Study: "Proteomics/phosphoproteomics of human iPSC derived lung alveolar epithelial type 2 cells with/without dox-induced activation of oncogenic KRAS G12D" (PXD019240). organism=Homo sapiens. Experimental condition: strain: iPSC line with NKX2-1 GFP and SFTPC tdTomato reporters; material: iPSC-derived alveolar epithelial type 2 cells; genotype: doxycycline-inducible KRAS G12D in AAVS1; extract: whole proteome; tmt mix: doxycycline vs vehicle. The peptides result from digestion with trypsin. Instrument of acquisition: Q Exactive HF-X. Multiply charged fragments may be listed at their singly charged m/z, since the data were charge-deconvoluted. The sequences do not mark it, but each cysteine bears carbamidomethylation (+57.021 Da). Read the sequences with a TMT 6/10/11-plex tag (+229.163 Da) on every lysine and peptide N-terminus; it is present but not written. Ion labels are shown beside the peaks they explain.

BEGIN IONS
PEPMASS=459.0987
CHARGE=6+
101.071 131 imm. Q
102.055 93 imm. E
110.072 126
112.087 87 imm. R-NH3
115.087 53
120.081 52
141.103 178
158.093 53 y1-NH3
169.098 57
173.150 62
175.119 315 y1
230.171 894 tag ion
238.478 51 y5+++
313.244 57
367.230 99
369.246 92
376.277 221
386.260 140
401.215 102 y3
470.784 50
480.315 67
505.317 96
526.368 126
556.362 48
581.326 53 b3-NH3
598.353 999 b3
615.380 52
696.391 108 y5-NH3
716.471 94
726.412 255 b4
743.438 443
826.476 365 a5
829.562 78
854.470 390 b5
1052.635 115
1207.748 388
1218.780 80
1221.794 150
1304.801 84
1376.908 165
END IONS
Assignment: RPDQQLQGEGKIIDRRPER [fairly confident, 90%]
Mods: only the fixed ones | Error: -1.0 ppm | Bonds covered: 6 of 18 | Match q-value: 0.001 | Species: Homo sapiens | Observed mass: 2748.549 Da | Stretches of unproven order: R1-D3, L6-D14, P17-E18